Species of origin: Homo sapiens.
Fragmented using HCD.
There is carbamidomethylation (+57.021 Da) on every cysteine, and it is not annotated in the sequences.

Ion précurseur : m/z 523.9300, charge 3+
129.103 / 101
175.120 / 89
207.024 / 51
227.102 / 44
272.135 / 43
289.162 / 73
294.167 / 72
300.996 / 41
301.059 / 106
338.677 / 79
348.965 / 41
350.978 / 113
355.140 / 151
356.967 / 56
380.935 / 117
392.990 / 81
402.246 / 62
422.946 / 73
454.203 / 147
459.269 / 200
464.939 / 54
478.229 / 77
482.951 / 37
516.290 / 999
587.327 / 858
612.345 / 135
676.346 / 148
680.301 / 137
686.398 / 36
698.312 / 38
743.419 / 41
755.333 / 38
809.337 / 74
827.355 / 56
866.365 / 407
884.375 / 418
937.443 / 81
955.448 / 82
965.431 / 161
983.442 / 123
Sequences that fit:
1. EGERPEEGVAGGLNR (prob. 0.90)
Molecular formula: C63H104N22O25 | Share of listed intensity explained: 72% | Bond coverage: 9 of 14 | Stretches of unproven order: E1-E6
Peak annotations: 516.290 -> y5, 587.327 -> y6, 884.375 -> b8, 866.365 -> b8-H2O, 459.269 -> y4, 965.431 -> b9-H2O, 454.203 -> b4-H2O, 680.301 -> b6-H2O, 983.442 -> b9, 175.120 -> y1, 955.448 -> a9, 809.337 -> b7-H2O, 289.162 -> y2, 294.167 -> y6++, 402.246 -> y3, 827.355 -> b7, 227.102 -> int(PE), 272.135 -> y2-NH3, 743.419 -> y8, 698.312 -> b6, 686.398 -> y7